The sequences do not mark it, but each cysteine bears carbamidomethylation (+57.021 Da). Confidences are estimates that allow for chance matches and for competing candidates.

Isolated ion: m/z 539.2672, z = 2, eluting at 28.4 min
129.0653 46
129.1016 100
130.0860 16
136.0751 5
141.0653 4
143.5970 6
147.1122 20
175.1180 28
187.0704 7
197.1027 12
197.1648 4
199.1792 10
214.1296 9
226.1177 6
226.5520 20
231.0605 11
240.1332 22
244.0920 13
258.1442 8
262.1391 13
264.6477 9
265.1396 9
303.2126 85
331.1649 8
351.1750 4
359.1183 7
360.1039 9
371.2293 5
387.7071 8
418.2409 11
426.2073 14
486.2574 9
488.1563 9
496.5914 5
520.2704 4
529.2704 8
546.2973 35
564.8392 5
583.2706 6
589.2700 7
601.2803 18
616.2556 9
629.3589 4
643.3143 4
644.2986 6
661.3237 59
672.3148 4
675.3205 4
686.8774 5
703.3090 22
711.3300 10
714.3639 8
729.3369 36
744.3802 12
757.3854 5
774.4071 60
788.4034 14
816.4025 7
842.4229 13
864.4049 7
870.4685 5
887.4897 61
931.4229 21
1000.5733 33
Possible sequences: {"GRPDYNLDK": "highly likely, 85%", "other": "less likely, 15%"}
Precursor error: -4.8 ppm
Backbone bonds with an ion: 6 of 8
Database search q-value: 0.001
Protein match: ABC-type dipeptide transport system, periplasmic component (Ferpe_0409, H9UAK6)
Location: 357-365
Observed mass: 1076.520 Da
Marked peaks:
129.0653 46 ?
129.1016 100 y1-H2O+
130.0860 16 y1-NH3+
136.0751 5 immonium Y
141.0653 4 ?
143.5970 6 ?
147.1122 20 y1+
175.1180 28 ?
187.0704 7 ?
197.1027 12 b2-NH3+
197.1648 4 ?
199.1792 10 ?
214.1296 9 b2+
226.1177 6 ?
226.5520 20 ?
231.0605 11 ?
240.1332 22 ?
244.0920 13 ?
258.1442 8 ?
262.1391 13 y2+
264.6477 9 ?
265.1396 9 ?
303.2126 85 ?
331.1649 8 ?
351.1750 4 ?
359.1183 7 ?
360.1039 9 ?
371.2293 5 ?
387.7071 8 ?
418.2409 11 ?
426.2073 14 b4+
486.2574 9 ?
488.1563 9 ?
496.5914 5 ?
520.2704 4 ?
529.2704 8 ?
546.2973 35 ?
564.8392 5 ?
583.2706 6 ?
589.2700 7 b5+
601.2803 18 ?
616.2556 9 ?
629.3589 4 ?
643.3143 4 ?
644.2986 6 ?
661.3237 59 ?
672.3148 4 ?
675.3205 4 a6+
686.8774 5 ?
703.3090 22 b6+
711.3300 10 ?
714.3639 8 ?
729.3369 36 ?
744.3802 12 ?
757.3854 5 ?
774.4071 60 ?
788.4034 14 a7+
816.4025 7 b7+
842.4229 13 ?
864.4049 7 y7+
870.4685 5 ?
887.4897 61 ?
931.4229 21 b8+
1000.5733 33 ?

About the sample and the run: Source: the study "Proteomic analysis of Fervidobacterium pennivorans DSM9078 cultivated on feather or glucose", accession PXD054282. Origin (species): Fervidobacterium pennivorans DSM 9078. Recorded for this sample: strain: DSM 9078; genome: CP003260. Proteins were digested with trypsin. For these measurements the instrument was Orbitrap Exploris 480.